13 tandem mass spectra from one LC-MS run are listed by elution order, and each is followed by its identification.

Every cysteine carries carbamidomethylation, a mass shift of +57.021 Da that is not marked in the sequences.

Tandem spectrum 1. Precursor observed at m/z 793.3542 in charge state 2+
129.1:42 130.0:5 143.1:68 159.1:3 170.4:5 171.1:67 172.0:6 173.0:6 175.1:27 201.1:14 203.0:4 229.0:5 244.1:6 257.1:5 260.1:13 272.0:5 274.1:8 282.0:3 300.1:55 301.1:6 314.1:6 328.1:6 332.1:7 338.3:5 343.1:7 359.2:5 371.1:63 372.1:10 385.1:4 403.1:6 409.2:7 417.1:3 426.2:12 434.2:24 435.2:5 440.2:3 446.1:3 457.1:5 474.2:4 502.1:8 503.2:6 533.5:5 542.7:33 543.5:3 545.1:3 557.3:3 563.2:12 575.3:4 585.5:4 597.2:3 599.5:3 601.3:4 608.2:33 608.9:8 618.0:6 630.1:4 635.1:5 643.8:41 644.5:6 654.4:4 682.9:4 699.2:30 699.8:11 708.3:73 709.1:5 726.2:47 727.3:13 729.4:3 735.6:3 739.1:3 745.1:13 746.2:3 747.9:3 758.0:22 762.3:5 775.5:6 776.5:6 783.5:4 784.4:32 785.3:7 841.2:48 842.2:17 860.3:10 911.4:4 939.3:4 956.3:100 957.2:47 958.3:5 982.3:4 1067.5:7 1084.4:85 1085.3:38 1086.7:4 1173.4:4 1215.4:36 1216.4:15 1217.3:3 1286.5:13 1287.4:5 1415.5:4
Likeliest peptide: AVEAMKDDYECVR (0.99)
Calculated monoisotopic mass: 1584.6912 Da | Explained intensity: 76% | Organism: Drosophila melanogaster
Peaks accounted for:
y1	175.1
y2	274.1
y3	434.2
y4	563.2
y5	726.2
y6	841.2
y7	956.3
y8	1084.4
y8 2+	542.7
y9	1215.4
y9 2+	608.2
y10	1286.5
y10 2+	643.8
y11	1415.5
y11 2+	708.3
y12 2+	758.0
b2	171.1
b3	300.1
b4	371.1
b5	502.1
b7	745.1
b8	860.3
y2-NH3	257.1
y3-NH3	417.1
y4-H2O	545.1
y7-NH3	939.3
y8-NH3	1067.5
y11-H2O 2+	699.2
b3-H2O	282.0
a2	143.1
a3	272.0
a4	343.1
a5	474.2
p-H2O 2+	784.4
b4 iso1	372.1
y3 iso1	435.2
b7 iso1	746.2
y6 iso1	842.2
y7 iso1	957.2
y8 iso1	1085.3
y9 iso1	1216.4
y10 iso1	1287.4

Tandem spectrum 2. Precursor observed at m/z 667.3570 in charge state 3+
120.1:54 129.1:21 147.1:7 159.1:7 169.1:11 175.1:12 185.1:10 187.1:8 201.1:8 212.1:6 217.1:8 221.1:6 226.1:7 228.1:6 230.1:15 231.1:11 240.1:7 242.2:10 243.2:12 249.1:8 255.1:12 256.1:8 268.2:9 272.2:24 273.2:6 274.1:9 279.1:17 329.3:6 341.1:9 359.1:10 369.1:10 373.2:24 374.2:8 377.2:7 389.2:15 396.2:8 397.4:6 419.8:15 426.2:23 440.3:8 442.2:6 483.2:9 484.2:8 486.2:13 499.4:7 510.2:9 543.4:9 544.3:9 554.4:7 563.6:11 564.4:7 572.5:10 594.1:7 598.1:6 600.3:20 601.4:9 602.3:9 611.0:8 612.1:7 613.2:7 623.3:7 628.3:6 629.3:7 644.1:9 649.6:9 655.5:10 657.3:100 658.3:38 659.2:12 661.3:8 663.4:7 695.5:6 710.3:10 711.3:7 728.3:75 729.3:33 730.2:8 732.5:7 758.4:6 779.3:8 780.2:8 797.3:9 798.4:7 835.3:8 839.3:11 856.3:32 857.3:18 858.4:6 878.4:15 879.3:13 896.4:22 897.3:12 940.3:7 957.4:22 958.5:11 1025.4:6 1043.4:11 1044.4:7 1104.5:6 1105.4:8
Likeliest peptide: EGSLNKPAVFTQAGNITPR (0.99)
Calculated monoisotopic mass: 1999.0487 Da | Explained intensity: 51% | Organism: Drosophila melanogaster
Peaks accounted for:
y1	175.1
y2	272.2
y3	373.2
y4	486.2
y5	600.3
y6	657.3
y6 2+	329.3
y7	728.3
y8	856.3
y9	957.4
y10	1104.5
b3	274.1
b8	797.3
b9	896.4
y2-NH3	255.1
y7-H2O	710.3
b4-H2O	369.1
b5-H2O	483.2
b8-H2O	779.3
b9-H2O	878.4
a2	159.1
p-H2O 3+	661.3
F immonium	120.1
y3 iso1	374.2
y5 iso1	601.4
y6 iso1	658.3
y7 iso1	729.3
y8 iso1	857.3
b9 iso1	897.3
y9 iso1	958.5

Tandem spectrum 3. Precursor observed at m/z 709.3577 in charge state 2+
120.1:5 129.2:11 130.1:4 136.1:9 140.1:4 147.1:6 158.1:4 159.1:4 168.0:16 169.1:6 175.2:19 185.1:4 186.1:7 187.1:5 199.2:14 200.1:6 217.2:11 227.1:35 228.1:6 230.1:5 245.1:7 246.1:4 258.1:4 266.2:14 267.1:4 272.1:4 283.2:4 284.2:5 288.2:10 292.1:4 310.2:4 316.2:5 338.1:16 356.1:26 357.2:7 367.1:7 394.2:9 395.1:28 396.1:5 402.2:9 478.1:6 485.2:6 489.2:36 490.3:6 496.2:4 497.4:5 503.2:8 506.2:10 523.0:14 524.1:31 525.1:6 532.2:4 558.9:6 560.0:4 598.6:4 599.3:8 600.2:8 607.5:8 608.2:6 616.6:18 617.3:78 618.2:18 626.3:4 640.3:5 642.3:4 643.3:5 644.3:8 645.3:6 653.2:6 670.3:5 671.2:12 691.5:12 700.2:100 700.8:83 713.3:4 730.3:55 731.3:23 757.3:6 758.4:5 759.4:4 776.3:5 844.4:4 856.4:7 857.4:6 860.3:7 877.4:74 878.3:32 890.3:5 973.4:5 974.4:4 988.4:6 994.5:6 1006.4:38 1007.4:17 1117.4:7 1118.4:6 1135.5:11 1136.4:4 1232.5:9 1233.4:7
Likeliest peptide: QGPEEFIQSNIR (0.99)
Calculated monoisotopic mass: 1416.6997 Da | Explained intensity: 59% | Organism: Drosophila melanogaster
Peaks accounted for:
y1	175.2
y2	288.2
y3	402.2
y4	489.2
y5	617.3
y6	730.3
y7	877.4
y8	1006.4
y9	1135.5
y10	1232.5
y10 2+	616.6
b2	186.1
b3	283.2
y5-H2O	599.3
y5-NH3	600.2
y6-NH3	713.3
y9-H2O	1117.4
b2-H2O	168.0
b3-NH3	266.2
b4-H2O	394.2
b4-NH3	395.1
b5-H2O	523.0
b5-NH3	524.1
b6-H2O	670.3
b6-NH3	671.2
p-H2O 2+	700.2
F immonium	120.1
b4-NH3 iso1	396.1
y4 iso1	490.3
b5-NH3 iso1	525.1
y5 iso1	618.2
y6 iso1	731.3
y7 iso1	878.3
y8 iso1	1007.4
y9 iso1	1136.4
y10 iso1	1233.4

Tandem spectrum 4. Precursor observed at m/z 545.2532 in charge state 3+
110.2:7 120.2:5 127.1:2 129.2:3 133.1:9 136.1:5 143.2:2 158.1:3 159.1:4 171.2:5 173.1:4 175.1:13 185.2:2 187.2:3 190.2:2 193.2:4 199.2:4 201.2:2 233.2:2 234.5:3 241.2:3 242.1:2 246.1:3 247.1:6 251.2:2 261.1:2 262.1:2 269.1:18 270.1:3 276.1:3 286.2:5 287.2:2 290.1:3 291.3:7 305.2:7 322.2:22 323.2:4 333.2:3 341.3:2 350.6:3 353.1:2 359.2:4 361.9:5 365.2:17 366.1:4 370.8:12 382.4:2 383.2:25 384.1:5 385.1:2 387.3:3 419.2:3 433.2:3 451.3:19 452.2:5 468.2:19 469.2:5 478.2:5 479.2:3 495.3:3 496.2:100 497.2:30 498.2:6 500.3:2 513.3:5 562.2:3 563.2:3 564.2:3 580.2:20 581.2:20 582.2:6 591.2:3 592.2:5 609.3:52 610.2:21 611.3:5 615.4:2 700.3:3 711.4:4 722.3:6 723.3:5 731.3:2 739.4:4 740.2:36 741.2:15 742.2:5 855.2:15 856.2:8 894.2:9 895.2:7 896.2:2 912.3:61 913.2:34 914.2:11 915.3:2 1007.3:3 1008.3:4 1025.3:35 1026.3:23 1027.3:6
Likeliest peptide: HMNLILGDCEEFR (0.99)
Calculated monoisotopic mass: 1632.7388 Da | Explained intensity: 67% | Organism: Drosophila melanogaster
Peaks accounted for:
y1	175.1
y2	322.2
y3	451.3
y4	580.2
y5	740.2
y5 2+	370.8
y6	855.2
y7	912.3
y8	1025.3
b2	269.1
b3	383.2
b4	496.2
b5	609.3
b3-H2O	365.2
a4	468.2
b8 or y7-H2O	894.2
F immonium	120.2
b3 iso1	384.1
y3 iso1	452.2
b4 iso1	497.2
b5 iso1	610.2
y5 iso1	741.2
y6 iso1	856.2
y7 iso1	913.2
y8 iso1	1026.3

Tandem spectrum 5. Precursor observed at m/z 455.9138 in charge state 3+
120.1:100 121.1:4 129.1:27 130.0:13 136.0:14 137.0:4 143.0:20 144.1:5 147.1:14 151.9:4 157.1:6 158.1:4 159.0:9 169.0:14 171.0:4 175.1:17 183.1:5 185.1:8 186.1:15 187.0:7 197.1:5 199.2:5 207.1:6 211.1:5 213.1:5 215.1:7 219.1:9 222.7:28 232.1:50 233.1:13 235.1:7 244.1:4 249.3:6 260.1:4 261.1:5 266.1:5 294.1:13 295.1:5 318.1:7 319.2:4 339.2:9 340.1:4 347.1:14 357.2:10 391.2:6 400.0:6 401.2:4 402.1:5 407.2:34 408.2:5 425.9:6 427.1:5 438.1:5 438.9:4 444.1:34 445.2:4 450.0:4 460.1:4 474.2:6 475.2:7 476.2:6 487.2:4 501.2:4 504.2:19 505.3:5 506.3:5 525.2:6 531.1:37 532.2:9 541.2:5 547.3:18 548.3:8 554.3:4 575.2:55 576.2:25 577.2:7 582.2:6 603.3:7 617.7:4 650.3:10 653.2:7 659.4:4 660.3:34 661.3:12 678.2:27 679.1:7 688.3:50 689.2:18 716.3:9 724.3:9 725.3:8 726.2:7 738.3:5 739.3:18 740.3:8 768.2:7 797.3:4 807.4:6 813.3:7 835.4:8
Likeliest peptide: RVTFALFSPDGR (0.99)
Calculated monoisotopic mass: 1364.7201 Da | Explained intensity: 47%
Peaks accounted for:
y1	175.1
y2	232.1
y3	347.1
y4	444.1
y4 2+	222.7
y5	531.1
y6	678.2
b3	357.2
b4	504.2
b5	575.2
b6	688.3
b7	835.4
b3-H2O	339.2
b4-NH3	487.2
a1	129.1
F immonium	120.1
y4 iso1	445.2
y5 iso1	532.2
b5 iso1	576.2
y6 iso1	679.1
b6 iso1	689.2

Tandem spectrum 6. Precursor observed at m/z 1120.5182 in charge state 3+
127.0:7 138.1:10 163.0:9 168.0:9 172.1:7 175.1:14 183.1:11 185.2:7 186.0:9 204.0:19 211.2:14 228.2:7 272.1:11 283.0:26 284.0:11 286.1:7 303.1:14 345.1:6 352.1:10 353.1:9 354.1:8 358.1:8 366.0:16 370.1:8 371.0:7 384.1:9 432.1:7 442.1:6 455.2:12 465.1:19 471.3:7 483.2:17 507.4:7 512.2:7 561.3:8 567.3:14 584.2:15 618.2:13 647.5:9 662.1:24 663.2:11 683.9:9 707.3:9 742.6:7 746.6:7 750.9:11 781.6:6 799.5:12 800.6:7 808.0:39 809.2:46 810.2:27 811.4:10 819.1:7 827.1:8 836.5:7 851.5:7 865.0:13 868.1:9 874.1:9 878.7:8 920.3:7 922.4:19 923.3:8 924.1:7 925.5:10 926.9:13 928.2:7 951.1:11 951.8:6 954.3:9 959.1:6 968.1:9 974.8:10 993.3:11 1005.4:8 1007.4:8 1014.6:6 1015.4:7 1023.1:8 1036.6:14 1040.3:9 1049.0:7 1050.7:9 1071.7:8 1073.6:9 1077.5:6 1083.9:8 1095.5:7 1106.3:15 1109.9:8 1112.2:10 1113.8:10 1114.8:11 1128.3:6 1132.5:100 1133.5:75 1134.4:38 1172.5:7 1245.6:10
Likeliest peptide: INSSCGSSPTHNNGGMGSPGQSLPLIFTEEQR (0.90)
Calculated monoisotopic mass: 3358.5307 Da | Explained intensity: 37% | Organism: Drosophila melanogaster
Peaks accounted for:
y1	175.1
y2	303.1
y3	432.1
y4	561.3
y5	662.1
y6	809.2
y7	922.4
y9	1132.5
y10	1245.6
y14 2+	808.0
y15 2+	851.5
b2	228.2
b11	1128.3
b14 2+	707.3
b21 2+	1014.6
y2-NH3	286.1
b4-H2O	384.1
b21-H2O 2+	1005.4
y5 iso1	663.2
y6 iso1	810.2
y7 iso1	923.3
y9 iso1	1133.5

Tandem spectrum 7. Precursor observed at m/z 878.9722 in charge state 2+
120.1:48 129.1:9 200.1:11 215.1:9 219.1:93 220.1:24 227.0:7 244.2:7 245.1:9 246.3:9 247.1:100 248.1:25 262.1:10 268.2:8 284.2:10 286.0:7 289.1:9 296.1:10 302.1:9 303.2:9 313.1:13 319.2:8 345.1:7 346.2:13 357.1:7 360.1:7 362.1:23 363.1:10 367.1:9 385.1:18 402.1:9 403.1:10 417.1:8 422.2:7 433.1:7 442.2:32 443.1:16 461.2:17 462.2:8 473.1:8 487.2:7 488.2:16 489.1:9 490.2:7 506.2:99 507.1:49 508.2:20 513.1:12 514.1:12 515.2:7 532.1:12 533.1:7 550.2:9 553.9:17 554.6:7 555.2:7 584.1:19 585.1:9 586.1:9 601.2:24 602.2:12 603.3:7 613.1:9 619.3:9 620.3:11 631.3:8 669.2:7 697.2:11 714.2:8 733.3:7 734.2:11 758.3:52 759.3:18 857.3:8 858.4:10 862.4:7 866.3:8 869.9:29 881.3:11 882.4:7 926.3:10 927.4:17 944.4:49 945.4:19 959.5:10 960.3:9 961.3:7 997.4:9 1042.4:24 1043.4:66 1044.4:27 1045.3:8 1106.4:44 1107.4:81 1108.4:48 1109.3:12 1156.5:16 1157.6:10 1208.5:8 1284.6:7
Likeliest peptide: QALCGALVSVPTLQGSR (0.99)
Calculated monoisotopic mass: 1755.9302 Da | Explained intensity: 28% | Organism: Drosophila melanogaster
Peaks accounted for:
y2	262.1
y3	319.2
y7	758.3
y8	857.3
y9	944.4
y10	1043.4
y11	1156.5
y13	1284.6
b2	200.1
b3	313.1
b4	473.1
b6	601.2
b7	714.2
y2-H2O	244.2
y2-NH3	245.1
y3-NH3	302.1
y9-NH3	927.4
b3-NH3	296.1
b5-NH3	513.1
b6-NH3	584.1
b7-NH3	697.2
p-H2O 2+	869.9
b6-NH3 iso1	585.1
b6 iso1	602.2
y7 iso1	759.3
y9 iso1	945.4
y10 iso1	1044.4
y11 iso1	1157.6

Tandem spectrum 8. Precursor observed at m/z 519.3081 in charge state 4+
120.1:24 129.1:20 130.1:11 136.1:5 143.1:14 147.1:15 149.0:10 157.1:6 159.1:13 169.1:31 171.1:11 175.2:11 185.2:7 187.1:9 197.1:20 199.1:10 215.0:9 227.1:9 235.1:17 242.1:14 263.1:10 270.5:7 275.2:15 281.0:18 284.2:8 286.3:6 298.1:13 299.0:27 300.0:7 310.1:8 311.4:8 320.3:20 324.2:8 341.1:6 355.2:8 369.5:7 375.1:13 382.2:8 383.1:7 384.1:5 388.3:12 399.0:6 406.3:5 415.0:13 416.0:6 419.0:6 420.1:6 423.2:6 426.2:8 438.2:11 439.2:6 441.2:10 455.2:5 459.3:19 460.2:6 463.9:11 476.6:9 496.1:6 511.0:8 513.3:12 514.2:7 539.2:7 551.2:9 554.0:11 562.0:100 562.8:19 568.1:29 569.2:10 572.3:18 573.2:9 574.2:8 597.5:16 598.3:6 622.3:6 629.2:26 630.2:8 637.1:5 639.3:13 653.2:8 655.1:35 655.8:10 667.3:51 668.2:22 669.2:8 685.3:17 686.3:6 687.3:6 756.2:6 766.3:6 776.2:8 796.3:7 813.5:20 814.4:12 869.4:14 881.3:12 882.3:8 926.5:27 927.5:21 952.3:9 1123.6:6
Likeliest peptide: IMHGEVVDAPVLQILAIKK (0.99)
Calculated monoisotopic mass: 2073.2020 Da | Explained intensity: 40% | Organism: Drosophila melanogaster
Peaks accounted for:
y1	147.1
y2	275.2
y3	388.3
y4	459.3
y5	572.3
y6	685.3
y7	813.5
y8	926.5
y9 2+	513.3
y10 2+	562.0
y11 2+	597.5
y12 2+	655.1
b3	382.2
b5	568.1
b6	667.3
b7	766.3
b8	881.3
b9	952.3
b9 2+	476.6
b2-H2O	227.1
b8 2+ or y4-H2O	441.2
y4 iso1	460.2
b5 iso1	569.2
b6 iso1	668.2
y6 iso1	686.3
y7 iso1	814.4
b8 iso1	882.3

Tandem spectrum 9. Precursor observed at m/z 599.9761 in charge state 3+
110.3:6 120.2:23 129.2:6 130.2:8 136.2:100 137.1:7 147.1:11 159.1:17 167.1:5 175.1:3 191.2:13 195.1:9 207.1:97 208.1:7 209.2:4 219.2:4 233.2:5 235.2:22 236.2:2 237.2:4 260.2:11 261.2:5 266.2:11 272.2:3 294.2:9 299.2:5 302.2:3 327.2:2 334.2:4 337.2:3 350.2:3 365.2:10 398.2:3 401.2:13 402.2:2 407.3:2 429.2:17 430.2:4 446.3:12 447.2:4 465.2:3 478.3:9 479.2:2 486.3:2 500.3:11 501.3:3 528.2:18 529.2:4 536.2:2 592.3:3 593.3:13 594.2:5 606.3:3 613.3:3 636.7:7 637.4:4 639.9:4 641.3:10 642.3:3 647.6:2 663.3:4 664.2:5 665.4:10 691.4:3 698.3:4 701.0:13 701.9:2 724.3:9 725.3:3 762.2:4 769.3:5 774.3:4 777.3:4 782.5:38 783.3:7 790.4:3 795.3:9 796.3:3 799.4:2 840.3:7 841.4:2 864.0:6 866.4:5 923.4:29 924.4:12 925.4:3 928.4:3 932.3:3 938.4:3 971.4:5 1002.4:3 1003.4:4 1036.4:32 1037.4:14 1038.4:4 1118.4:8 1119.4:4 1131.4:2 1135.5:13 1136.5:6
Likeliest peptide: AYYAGHVLGAAMFWIK (0.99)
Calculated monoisotopic mass: 1796.9072 Da | Explained intensity: 62% | Organism: Drosophila melanogaster
Peaks accounted for:
y1	147.1
y2	260.2
y3	446.3
y4	593.3
y5	724.3
y6	795.3
y7	866.4
y8	923.4
y9	1036.4
y10	1135.5
y12 2+	665.4
y13 2+	701.0
y14 2+	782.5
y15 2+	864.0
b2	235.2
b6	663.3
b7	762.2
b9	932.3
b10	1003.4
a2	207.1
y3-NH3 or b8-H2O 2+	429.2
F immonium	120.2
Y immonium	136.2
W immonium	159.1
y3 iso1	447.2
y4 iso1	594.2
y5 iso1	725.3
y6 iso1	796.3
y8 iso1	924.4
y9 iso1	1037.4
y10 iso1	1136.5

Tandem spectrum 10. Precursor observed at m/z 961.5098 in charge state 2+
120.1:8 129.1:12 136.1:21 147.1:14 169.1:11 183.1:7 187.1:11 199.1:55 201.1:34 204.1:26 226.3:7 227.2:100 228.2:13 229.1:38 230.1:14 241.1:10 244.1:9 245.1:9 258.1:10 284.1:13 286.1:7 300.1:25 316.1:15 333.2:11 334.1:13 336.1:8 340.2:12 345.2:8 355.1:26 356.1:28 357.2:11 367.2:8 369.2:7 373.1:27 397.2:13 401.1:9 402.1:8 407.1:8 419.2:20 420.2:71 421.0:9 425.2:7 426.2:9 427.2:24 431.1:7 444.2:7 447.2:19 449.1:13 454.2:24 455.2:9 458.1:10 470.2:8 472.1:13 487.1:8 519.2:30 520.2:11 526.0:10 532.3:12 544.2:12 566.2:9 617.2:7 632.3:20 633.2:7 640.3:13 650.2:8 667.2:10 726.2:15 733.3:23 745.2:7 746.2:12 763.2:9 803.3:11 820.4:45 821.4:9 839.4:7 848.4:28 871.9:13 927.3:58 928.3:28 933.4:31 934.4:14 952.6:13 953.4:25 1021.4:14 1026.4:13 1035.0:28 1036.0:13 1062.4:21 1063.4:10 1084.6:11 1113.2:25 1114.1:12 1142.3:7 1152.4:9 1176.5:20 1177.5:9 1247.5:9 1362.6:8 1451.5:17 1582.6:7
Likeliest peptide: LLIGYDANELSTLVSEGK (0.99)
Calculated monoisotopic mass: 1921.0044 Da | Explained intensity: 42% | Organism: Drosophila melanogaster
Peaks accounted for:
y1	147.1
y2	204.1
y3	333.2
y4	420.2
y5	519.2
y6	632.3
y7	733.3
y8	820.4
y9	933.4
y10	1062.4
y11	1176.5
y12	1247.5
y13	1362.6
y15	1582.6
y16 2+	848.4
b2	227.2
b3	340.2
b4	397.2
b7	746.2
y1-H2O	129.1
y3-NH3	316.1
y16-H2O 2+	839.4
a2	199.1
a4	369.2
p-H2O 2+	952.6
Y immonium	136.1
y4 iso1	421.0
y5 iso1	520.2
y6 iso1	633.2
y8 iso1	821.4
y9 iso1	934.4
y10 iso1	1063.4
y11 iso1	1177.5

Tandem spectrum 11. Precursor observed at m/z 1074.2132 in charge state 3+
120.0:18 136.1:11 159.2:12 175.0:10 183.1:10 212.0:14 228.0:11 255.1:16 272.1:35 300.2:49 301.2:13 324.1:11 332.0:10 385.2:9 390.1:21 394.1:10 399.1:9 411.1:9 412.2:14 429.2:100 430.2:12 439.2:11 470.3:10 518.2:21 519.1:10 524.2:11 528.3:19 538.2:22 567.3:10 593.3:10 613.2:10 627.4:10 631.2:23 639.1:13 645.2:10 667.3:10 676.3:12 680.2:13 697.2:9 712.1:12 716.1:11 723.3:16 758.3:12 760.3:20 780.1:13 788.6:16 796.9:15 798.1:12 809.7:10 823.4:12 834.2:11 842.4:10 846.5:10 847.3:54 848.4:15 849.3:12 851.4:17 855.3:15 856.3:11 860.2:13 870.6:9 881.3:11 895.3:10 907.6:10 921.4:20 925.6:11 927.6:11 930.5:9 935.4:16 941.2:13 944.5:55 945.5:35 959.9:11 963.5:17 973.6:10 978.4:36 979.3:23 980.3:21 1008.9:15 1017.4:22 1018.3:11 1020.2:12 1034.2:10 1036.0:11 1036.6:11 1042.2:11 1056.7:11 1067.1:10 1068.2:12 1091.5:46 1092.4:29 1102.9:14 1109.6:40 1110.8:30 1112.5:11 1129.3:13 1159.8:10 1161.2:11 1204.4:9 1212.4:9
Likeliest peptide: WLIGSQLGIHNNPPTVECIIMSEIQSQR (0.99)
Calculated monoisotopic mass: 3219.6169 Da | Explained intensity: 29% | Organism: Drosophila melanogaster
Peaks accounted for:
y1	175.0
y3	390.1
y4	518.2
y5	631.2
y6	760.3
y7	847.3
y8	978.4
y9	1091.5
y16 2+	944.5
b2	300.2
b4	470.3
b18 2+	1008.9
a2	272.1
a3	385.2
b12 2+ or b6-H2O	667.3
y7 iso1	848.4
y8 iso1	979.3
y9 iso1	1092.4

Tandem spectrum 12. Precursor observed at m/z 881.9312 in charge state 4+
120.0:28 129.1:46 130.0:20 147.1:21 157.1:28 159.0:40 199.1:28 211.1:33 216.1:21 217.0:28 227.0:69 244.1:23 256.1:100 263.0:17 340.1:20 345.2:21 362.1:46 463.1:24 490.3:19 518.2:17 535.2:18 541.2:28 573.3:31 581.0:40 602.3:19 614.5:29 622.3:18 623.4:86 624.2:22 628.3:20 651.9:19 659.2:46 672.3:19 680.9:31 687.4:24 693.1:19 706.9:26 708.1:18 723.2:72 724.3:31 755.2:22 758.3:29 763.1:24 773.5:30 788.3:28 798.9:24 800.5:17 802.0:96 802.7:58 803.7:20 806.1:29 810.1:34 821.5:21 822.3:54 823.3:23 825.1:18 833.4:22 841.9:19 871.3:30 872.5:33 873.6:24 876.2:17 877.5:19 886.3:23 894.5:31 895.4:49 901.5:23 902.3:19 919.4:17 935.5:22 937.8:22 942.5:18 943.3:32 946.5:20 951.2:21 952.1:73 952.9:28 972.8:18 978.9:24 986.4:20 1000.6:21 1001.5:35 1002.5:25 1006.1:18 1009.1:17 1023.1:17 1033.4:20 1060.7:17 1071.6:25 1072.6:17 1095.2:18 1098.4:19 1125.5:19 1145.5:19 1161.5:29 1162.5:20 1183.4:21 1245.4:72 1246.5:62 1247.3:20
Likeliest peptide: SKSDQLFHNGLFIDWLSEMDPEIVSTQLM(ox)K (0.99)
Calculated monoisotopic mass: 3523.7003 Da | Explained intensity: 28% | Organism: Drosophila melanogaster
Peaks accounted for:
y1	147.1
y4	535.2
y6	723.2
y6 2+	362.1
y7	822.3
y8	935.5
y10	1161.5
b2	216.1
b6	659.2
b7	806.1
b8	943.3
b14 2+	802.0
b15 2+	895.4
y1-H2O	129.1
b2-NH3	199.1
b7-H2O	788.3
y4-NH3 or a5	518.2
p-H2O 4+	877.5
F immonium	120.0
W immonium	159.0
y6 iso1	724.3
y7 iso1	823.3
y10 iso1	1162.5

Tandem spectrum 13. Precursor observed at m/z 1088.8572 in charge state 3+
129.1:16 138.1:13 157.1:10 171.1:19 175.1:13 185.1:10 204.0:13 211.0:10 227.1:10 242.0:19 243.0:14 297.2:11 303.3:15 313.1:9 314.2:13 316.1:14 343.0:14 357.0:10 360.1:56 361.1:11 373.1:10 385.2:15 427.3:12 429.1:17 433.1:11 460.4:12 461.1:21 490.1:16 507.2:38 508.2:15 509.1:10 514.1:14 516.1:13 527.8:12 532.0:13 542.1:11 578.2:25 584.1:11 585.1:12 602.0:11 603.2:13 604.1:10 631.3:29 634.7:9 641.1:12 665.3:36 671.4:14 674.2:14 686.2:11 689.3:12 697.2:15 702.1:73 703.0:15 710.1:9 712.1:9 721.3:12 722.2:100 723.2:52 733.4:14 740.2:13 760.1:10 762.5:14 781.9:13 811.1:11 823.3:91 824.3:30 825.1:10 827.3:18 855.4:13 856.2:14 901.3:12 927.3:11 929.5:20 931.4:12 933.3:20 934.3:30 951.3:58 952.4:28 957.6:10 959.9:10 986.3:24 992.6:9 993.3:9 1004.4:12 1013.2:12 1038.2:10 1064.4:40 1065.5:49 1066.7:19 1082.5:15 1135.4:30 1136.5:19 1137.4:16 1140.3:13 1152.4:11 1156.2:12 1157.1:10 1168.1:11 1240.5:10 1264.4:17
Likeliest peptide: AVVDMDAPQTQEGVMDSLLEALQTGSAFGQR (0.99)
Calculated monoisotopic mass: 3263.5438 Da | Explained intensity: 47%
Peaks accounted for:
y1	175.1
y3	360.1
y4	507.2
y5	578.2
y6	665.3
y7	722.2
y8	823.3
y9	951.3
y10	1064.4
y11	1135.4
y12	1264.4
b5	516.1
b7	702.1
b9	927.3
b20 2+	1065.5
y4-NH3	490.1
a6	603.2
a7	674.2
y3 iso1	361.1
y4 iso1	508.2
b7 iso1	703.0
y7 iso1	723.2
y8 iso1	824.3
y9 iso1	952.4
y11 iso1	1136.5

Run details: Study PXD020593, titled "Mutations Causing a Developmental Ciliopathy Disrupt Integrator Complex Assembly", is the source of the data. Species listed for the study: Drosophila melanogaster and Homo sapiens. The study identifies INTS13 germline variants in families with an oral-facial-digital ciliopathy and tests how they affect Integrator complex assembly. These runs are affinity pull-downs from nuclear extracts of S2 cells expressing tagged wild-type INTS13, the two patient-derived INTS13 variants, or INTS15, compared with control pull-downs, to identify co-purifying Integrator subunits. Experimental condition: strain: S2. Digestion enzyme: trypsin. Analysis was carried out on Orbitrap Fusion. Fragment masses are of low resolution, good to about 0.5 m/z.